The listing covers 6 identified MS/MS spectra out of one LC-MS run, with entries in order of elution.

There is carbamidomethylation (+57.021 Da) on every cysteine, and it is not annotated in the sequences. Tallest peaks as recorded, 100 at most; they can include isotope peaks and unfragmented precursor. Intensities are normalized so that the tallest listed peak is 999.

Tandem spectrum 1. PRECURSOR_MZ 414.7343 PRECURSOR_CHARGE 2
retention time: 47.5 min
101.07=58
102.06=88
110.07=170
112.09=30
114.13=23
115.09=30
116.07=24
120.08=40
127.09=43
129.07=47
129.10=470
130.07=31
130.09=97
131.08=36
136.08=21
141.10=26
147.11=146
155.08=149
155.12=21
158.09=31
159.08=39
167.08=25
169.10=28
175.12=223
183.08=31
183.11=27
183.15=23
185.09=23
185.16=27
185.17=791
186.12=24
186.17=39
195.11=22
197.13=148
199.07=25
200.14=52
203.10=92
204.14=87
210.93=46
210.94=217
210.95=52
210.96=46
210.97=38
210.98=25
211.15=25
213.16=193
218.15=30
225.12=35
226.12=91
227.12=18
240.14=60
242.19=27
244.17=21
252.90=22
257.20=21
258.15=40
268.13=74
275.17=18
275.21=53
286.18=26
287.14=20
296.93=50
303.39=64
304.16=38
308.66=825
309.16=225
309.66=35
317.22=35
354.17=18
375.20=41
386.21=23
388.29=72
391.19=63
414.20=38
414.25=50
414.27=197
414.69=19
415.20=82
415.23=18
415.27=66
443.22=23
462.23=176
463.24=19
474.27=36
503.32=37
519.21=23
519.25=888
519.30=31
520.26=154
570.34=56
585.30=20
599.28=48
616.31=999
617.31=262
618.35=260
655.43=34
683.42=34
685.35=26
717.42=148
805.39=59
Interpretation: LVPGASER (firm)
Modified residues: none | Matched intensity: 59%
What each peak is: 175.12: y1; 304.16: y2; 391.19: y3; 462.23: y4; 519.25: y5; 616.31: y6; 308.66: y6²⁺; 213.16: b2; 158.09: y1-NH3; 287.14: y2-NH3; 599.28: y6-NH3; 185.17: a2; 101.07: internal-GA-CO; 127.09: internal-PG-CO; 129.07: internal-GA; 131.08: internal-AS-CO; 155.08: internal-PG; 159.08: internal-AS; 197.13: internal-VP; 226.12: internal-PGA; 102.06: imm E; 112.09: imm R-NH3; 186.17: a2 iso1; 227.12: internal-PGA iso1; 309.16: y6²⁺ iso1; 309.66: y6²⁺ iso2; 463.24: y4 iso1; 520.26: y5 iso1; 617.31: y6 iso1

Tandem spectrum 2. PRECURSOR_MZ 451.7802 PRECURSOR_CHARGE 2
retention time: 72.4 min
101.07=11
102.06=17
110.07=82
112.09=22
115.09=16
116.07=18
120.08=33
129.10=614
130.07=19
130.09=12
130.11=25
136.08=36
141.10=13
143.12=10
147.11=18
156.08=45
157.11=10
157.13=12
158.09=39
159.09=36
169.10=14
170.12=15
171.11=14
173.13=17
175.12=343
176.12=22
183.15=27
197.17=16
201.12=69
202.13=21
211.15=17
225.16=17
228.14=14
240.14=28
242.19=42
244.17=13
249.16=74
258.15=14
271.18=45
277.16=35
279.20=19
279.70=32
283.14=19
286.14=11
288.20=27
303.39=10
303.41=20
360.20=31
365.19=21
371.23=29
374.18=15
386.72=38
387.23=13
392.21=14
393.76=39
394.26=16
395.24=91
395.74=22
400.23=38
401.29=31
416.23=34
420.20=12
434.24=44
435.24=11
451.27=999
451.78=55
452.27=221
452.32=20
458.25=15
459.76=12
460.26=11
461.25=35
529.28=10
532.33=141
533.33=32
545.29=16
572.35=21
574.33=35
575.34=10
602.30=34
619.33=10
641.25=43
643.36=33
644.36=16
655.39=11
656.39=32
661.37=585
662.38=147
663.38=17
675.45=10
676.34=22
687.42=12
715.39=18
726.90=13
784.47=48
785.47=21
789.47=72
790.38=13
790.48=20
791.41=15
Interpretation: LKEMLIR (firm)
Modified residues: none | Matched intensity: 36% | Protein match: Medium-chain acyl-CoA ligase ACSF2, mitochondrial (Acsf2, Q9VMR6)
What each peak is: 175.12: y1; 288.20: y2; 401.29: y3; 532.33: y4; 661.37: y5; 789.47: y6; 395.24: y6²⁺; 242.19: b2; 371.23: b3; 157.11: y1-H2O; 158.09: y1-NH3; 271.18: y2-NH3; 643.36: y5-H2O; 386.72: y6-NH3²⁺; 225.16: b2-NH3; 240.14: internal-KE-H2O; 258.15: internal-KE; 374.18: internal-EML; 102.06: imm E; 112.09: imm R-NH3; 176.12: y1 iso1; 387.23: y6-NH3²⁺ iso1; 395.74: y6²⁺ iso1; 533.33: y4 iso1; 644.36: y5-H2O iso1; 662.38: y5 iso1; 663.38: y5 iso2; 790.48: y6 iso1

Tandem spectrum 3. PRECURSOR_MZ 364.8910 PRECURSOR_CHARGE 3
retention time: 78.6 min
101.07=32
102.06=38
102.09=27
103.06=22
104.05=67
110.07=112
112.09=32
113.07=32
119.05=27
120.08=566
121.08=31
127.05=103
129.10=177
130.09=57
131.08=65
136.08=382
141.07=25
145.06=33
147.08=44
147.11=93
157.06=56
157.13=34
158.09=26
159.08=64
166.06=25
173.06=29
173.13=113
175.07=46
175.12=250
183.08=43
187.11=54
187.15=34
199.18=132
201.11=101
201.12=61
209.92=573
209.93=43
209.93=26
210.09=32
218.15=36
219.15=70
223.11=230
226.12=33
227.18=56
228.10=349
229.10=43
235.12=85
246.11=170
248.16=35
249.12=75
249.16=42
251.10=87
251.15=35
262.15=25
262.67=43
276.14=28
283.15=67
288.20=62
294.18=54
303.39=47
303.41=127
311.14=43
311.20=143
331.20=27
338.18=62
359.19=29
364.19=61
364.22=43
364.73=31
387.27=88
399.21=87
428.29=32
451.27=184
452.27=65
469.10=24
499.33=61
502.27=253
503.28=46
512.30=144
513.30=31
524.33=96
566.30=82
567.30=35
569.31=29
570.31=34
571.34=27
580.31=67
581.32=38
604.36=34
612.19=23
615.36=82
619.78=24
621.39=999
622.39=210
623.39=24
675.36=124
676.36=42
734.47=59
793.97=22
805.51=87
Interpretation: ISSALPHVIR (firm)
Modified residues: none | Matched intensity: 34% | Protein match: Cysteine desulfurase, mitochondrial (Nfs1, Q9VKD3)
What each peak is: 175.12: y1; 288.20: y2; 387.27: y3; 524.33: y4; 262.67: y4²⁺; 621.39: y5; 311.20: y5²⁺; 734.47: y6; 805.51: y7; 201.12: b2; 359.19: b4; 158.09: y1-NH3; 604.36: y5-NH3; 173.13: a2; 331.20: a4; 228.10: internal-SSA-H2O; 246.11: internal-SSA; 110.07: imm H; 112.09: imm R-NH3; 229.10: internal-SSA-H2O iso1; 622.39: y5 iso1; 623.39: y5 iso2

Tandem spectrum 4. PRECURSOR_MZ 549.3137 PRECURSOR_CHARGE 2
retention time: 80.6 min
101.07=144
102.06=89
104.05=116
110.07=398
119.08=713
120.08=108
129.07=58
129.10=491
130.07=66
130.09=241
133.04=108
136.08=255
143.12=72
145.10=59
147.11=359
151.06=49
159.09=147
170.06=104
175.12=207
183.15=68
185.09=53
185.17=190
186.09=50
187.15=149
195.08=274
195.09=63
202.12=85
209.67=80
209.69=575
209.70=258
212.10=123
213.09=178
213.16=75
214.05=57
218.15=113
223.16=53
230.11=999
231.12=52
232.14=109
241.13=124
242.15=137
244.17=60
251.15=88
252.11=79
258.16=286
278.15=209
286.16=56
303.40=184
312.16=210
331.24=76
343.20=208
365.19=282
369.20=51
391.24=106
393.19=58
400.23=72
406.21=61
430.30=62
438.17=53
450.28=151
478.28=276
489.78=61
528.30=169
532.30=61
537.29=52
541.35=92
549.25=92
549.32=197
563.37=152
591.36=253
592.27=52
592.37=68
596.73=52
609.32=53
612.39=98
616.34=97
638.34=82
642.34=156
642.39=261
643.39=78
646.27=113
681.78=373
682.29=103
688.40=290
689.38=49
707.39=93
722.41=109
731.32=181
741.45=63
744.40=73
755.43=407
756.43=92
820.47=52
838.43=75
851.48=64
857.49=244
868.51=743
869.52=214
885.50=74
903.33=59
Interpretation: TQLLNHIMK (firm)
Modified residues: none | Matched intensity: 40% | Protein match: SD19278p (Tim23, Q8MRW1)
What each peak is: 147.11: y1; 278.15: y2; 391.24: y3; 528.30: y4; 642.34: y5; 755.43: y6; 868.51: y7; 230.11: b2; 343.20: b3; 707.39: b6; 820.47: b7; 129.10: y1-H2O; 130.09: y1-NH3; 851.48: y7-NH3; 212.10: b2-H2O; 213.09: b2-NH3; 689.38: b6-H2O; 202.12: a2; 365.19: internal-LNH; 478.28: internal-LLNH; 101.07: imm Q; 104.05: imm M; 110.07: imm H; 231.12: b2 iso1; 756.43: y6 iso1; 869.52: y7 iso1

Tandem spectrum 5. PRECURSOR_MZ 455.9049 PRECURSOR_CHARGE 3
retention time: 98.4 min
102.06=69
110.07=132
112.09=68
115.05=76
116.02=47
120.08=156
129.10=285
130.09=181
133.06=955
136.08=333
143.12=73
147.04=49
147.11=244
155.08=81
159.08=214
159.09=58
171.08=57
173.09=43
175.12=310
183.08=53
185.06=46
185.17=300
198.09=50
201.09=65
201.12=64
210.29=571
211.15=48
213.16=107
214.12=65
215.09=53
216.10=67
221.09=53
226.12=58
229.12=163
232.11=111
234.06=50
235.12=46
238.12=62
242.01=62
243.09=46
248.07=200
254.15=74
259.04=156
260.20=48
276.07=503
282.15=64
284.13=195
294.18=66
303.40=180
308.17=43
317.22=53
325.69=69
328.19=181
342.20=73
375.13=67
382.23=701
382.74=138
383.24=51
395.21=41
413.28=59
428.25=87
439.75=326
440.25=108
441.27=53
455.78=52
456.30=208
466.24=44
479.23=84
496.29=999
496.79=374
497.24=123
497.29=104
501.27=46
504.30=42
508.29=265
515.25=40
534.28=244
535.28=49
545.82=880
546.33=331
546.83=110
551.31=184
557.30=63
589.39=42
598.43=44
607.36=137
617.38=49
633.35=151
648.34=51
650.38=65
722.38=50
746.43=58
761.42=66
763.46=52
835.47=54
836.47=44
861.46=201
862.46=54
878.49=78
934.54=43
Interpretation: DCVIDLVGYRR (firm)
Modified residues: only the fixed ones | Matched intensity: 53% | Protein match: 2-oxoglutarate dehydrogenase, mitochondrial (Ogdh1, A8JNU6)
What each peak is: 175.12: y1; 551.31: y4; 650.38: y5; 325.69: y5²⁺; 763.46: y6; 382.23: y6²⁺; 878.49: y7; 439.75: y7²⁺; 496.29: y8²⁺; 545.82: y9²⁺; 276.07: b2; 375.13: b3; 534.28: y4-NH3; 633.35: y5-NH3; 746.43: y6-NH3; 861.46: y7-NH3; 248.07: a2; 185.17: internal-VI-CO; 201.12: internal-ID-CO; 213.16: internal-VI; 221.09: internal-GY; 229.12: internal-ID; 328.19: internal-VID; 342.20: internal-IDL; 441.27: internal-VIDL; 112.09: imm R-NH3; 136.08: imm Y; 382.74: y6²⁺ iso1; 383.24: y6²⁺ iso2; 440.25: y7²⁺ iso1; 496.79: y8²⁺ iso1; 497.29: y8²⁺ iso2; 535.28: y4-NH3 iso1; 546.33: y9²⁺ iso1; 546.83: y9²⁺ iso2; 862.46: y7-NH3 iso1
Probable second peptide in the scan: IFKSDGIVGLYR (3+), giving 508.29: y4; 607.36: y5; 648.34: b6; 761.42: b7

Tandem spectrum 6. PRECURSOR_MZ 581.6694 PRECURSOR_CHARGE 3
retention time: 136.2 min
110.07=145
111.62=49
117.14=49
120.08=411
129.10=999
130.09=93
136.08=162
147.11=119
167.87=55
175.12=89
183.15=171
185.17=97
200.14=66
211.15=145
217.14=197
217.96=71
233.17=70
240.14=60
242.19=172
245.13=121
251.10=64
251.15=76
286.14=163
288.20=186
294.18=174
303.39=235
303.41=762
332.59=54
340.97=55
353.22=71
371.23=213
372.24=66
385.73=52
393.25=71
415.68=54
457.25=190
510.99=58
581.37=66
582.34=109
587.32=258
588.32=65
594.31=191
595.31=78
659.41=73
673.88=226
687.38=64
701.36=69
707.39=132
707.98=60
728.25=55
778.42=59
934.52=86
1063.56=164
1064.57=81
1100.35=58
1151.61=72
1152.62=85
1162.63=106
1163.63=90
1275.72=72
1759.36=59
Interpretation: LKEPLVENILHYFK (firm)
Modified residues: none | Matched intensity: 46% | Protein match: NADH dehydrogenase [ubiquinone] 1 alpha subcomplex assembly factor 4 (NdufAF4, Q9VH39)
What each peak is: 147.11: y1; 294.18: y2; 457.25: y3; 594.31: y4; 707.39: y5; 934.52: y7; 1063.56: y8; 1162.63: y9; 1275.72: y10; 242.19: b2; 371.23: b3; 129.10: y1-H2O; 130.09: y1-NH3; 353.22: b3-H2O; 110.07: imm H; 120.08: imm F; 136.08: imm Y; 372.24: b3 iso1; 595.31: y4 iso1; 1064.57: y8 iso1; 1163.63: y9 iso1

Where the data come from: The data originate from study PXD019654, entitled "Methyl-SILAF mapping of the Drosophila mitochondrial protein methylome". The sample analysed here came from Drosophila melanogaster. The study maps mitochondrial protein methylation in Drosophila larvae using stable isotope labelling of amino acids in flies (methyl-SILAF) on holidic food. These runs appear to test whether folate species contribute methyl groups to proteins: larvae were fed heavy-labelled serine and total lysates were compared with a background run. Proteins were proteolysed with trypsin. The fragments were produced by HCD.